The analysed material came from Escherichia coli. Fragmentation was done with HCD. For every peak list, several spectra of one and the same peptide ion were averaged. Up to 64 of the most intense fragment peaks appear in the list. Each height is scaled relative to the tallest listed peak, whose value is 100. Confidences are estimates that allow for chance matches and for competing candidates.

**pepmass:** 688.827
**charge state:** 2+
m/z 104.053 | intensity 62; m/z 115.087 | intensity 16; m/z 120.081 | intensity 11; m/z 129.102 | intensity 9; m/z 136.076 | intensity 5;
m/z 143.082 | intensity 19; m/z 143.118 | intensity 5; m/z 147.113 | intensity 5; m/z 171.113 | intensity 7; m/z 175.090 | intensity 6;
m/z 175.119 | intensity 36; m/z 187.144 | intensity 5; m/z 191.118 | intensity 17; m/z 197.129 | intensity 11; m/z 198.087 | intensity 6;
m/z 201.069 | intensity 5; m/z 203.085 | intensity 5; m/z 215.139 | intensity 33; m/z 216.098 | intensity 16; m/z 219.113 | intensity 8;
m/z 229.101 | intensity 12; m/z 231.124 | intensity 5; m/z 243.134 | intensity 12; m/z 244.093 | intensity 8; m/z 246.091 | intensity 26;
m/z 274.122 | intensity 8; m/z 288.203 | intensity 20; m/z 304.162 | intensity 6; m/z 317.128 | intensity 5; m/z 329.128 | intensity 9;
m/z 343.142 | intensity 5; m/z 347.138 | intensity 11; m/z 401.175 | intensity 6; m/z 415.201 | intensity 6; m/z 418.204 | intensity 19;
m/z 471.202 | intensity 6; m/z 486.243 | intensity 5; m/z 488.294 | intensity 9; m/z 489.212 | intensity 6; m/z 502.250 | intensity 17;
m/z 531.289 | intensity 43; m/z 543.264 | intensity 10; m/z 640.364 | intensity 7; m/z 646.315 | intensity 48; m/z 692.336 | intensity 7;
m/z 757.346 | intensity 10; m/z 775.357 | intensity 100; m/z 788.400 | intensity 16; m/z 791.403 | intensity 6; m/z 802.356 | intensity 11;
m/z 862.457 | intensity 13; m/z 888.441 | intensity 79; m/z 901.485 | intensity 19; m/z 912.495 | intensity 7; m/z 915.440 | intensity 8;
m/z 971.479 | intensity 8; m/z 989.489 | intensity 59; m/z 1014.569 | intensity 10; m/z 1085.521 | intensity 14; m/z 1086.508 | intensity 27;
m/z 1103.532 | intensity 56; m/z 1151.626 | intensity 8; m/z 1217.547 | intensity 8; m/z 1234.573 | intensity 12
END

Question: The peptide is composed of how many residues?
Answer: Residues: 12.

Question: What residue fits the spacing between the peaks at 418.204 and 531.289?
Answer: Between the peaks lies a gap of 113.085, matching leucine or isoleucine (L/I), for which the residue mass is 113.084.

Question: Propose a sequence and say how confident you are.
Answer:
1. AAMNTLEDINER - secure

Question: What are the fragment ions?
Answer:
ion	m/z
M immonium	104.053
a2	115.087
b2	143.082
internal-AM-CO	175.090
y1	175.119
internal-TL-CO	187.144
internal-TL-H2O	197.129
internal-NT-H2O	198.087
internal-AM	203.085
internal-TL	215.139
internal-NT	216.098
internal-LE	243.134
internal-NE	244.093
internal-MN	246.091
b3	274.122
y2	304.162
internal-AMN	317.128
internal-MNT-H2O	329.128
internal-MNT	347.138
y3-NH3	401.175
y3	418.204
b5-H2O	471.202
y8-H2O^2	486.243
b5	489.212
y4	531.289
y9-H2O^2	543.264
y5	646.315
y6-H2O	757.346
y6	775.357
y7	888.441
y8-H2O	971.479
y8	989.489
y9-H2O	1085.521
y9-NH3	1086.508
y9	1103.532
y10-NH3	1217.547
y10	1234.573